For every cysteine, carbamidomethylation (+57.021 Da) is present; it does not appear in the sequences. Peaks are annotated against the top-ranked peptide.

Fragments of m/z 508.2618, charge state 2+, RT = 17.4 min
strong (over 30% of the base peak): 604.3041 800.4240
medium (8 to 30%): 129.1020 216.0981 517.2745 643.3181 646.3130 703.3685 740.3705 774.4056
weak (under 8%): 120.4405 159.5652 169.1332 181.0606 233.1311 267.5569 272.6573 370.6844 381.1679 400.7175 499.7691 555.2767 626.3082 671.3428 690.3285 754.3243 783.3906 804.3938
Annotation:
- 800.4240: y7
- 604.3041: y5
- 703.3685: y6
- 216.0981: b2
- 517.2745: y4
- 400.7175: y7^2+
- 783.3906: y7-17
Peptide call: SQPVSVNER
Confidence in the match: very high
Elemental formula: C41H70N14O16
Error: -0.4 ppm
Backbone bonds with an ion: 4 of 8
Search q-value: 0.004
Protein's organism: Rattus norvegicus
Measured neutral mass: 1014.509 Da
Specificity: one end was not made by the enzyme
Residues the ladder does not order: S1-Q2, V6-R9

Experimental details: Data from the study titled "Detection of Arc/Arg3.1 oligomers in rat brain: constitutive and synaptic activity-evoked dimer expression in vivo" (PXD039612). The sample was sourced from Rattus norvegicus. enzyme=trypsin. Spectra from Orbitrap Exploris 480, fragmentation method HCD.